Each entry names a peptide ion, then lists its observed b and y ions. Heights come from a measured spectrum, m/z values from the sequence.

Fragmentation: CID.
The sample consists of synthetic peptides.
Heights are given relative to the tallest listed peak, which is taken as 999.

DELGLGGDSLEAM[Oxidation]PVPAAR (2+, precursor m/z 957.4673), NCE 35
358.161: 10 b3
414.246: 929 y4
415.182: 260 b4
513.314: 40 y5
528.266: 80 b5
585.288: 30 b6
610.367: 999 y6
642.309: 20 b7
693.838: 60 y14^2
750.380: 60 y15^2
757.336: 430 b8
778.891: 240 y16^2
828.440: 320 y8
835.433: 290 y17^2
844.368: 70 b9
899.954: 10 y18^2
1070.566: 120 y10
1086.495: 160 b11
1157.598: 330 y11
1272.625: 60 y12
1304.568: 350 b13
1329.647: 110 y13
1386.668: 330 y14
1499.752: 20 y15
1500.689: 450 b15
1556.774: 20 y16
1668.779: 30 b17
1669.858: 40 y17
1739.816: 30 b18

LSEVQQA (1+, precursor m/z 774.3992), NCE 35
330.166: 90 b3
346.172: 130 y3
429.234: 130 b4
445.241: 70 y4
557.293: 709 b5
574.283: 160 y5
661.315: 20 y6
685.352: 999 b6

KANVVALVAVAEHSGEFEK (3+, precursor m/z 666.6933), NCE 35
200.139: 10 b2
276.155: 20 y2
348.664: 30 y6^2
398.258: 100 b8^2
413.251: 50 b4
417.193: 120 y7^2
423.224: 130 y3
433.777: 130 b9^2
481.714: 20 y8^2
483.311: 90 b10^2
512.319: 70 b5
517.233: 130 y9^2
518.829: 30 b11^2
552.266: 50 y4
566.767: 60 y10^2
583.356: 100 b6
602.286: 150 y11^2
609.288: 160 y5
651.880: 150 b13^2
695.396: 70 b14^2
696.320: 539 y6
708.362: 90 y13^2
723.907: 40 b15^2
743.880: 240 y14^2
788.428: 230 b16^2
793.415: 480 y15^2
795.509: 230 b8
833.379: 340 y7
842.949: 140 y16^2
861.962: 90 b17^2
866.546: 330 b9
899.970: 470 y17^2
926.484: 370 b18^2
935.489: 999 y18^2
962.421: 250 y8
965.614: 110 b10
1033.458: 350 y9
1036.651: 70 b11
1132.527: 130 y10
1165.694: 110 b12
1203.564: 120 y11
1302.632: 40 y12

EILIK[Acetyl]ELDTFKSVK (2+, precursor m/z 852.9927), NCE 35
243.134: 10 b2
333.213: 140 y3
356.218: 160 b3
412.729: 100 y7^2
441.271: 50 b7^2
461.308: 80 y4
469.302: 60 b4
549.308: 20 b9^2
608.377: 90 y5
618.845: 190 y10^2
639.408: 100 b5
675.387: 310 y11^2
709.424: 579 y6
730.406: 20 b12^2
731.929: 859 y12^2
768.450: 130 b6
779.940: 20 b13^2
788.471: 100 y13^2
824.451: 519 y7
881.534: 80 b7
937.535: 420 y8
996.561: 180 b8
1066.578: 829 y9
1097.609: 60 b9
1236.683: 999 y10
1244.677: 60 b10
1349.767: 240 y11
1372.772: 20 b11
1459.804: 50 b12
1462.852: 80 y12
1558.873: 120 b13

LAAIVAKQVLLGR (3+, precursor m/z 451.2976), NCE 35
185.128: 80 b2
256.166: 20 b3
369.250: 10 b4
442.787: 30 y8^2
492.322: 90 y9^2
548.864: 70 y10^2
584.382: 999 y11^2
619.901: 120 y12^2

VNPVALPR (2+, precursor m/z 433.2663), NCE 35
175.119: 10 y1
214.119: 190 b2
272.172: 30 y2
326.711: 999 y6^2
383.732: 30 y7^2
385.256: 40 y3
410.240: 40 b4
456.293: 80 y4
481.277: 20 b5
555.361: 20 y5
594.361: 10 b6
652.414: 460 y6

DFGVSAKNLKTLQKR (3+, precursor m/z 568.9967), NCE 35
175.119: 50 y1
263.103: 70 b2
303.214: 20 y2
320.124: 80 b3
323.206: 40 y5^2
387.253: 20 y6^2
410.203: 10 b8^2
419.193: 30 b4
431.272: 30 y3
443.795: 20 y7^2
466.745: 20 b9^2
500.817: 70 y8^2
506.225: 50 b5
530.793: 999 b10^2
544.357: 90 y4
577.262: 20 b6
581.317: 30 b11^2
600.383: 110 y10^2
637.859: 30 b12^2
643.899: 340 y11^2
645.404: 160 y5
693.433: 70 y12^2
701.888: 40 b13^2
705.357: 20 b7
721.944: 709 y13^2
765.936: 100 b14^2
773.499: 30 y6
795.478: 20 y14^2
819.400: 10 b8
932.484: 20 b9
1000.626: 10 y8
1060.579: 10 b10

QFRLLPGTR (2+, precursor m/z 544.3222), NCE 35
175.119: 229 y1
215.624: 16 y4^2
273.163: 16 b4^2
276.167: 82 y2
328.708: 33 y6^2
333.188: 49 y3
378.232: 16 b6^2
406.759: 131 y7^2
430.241: 999 y4
432.235: 213 b3
457.266: 115 b8^2
480.293: 197 y8^2
656.409: 442 y6
658.404: 720 b5
812.510: 131 y7
913.525: 377 b8
959.578: 82 y8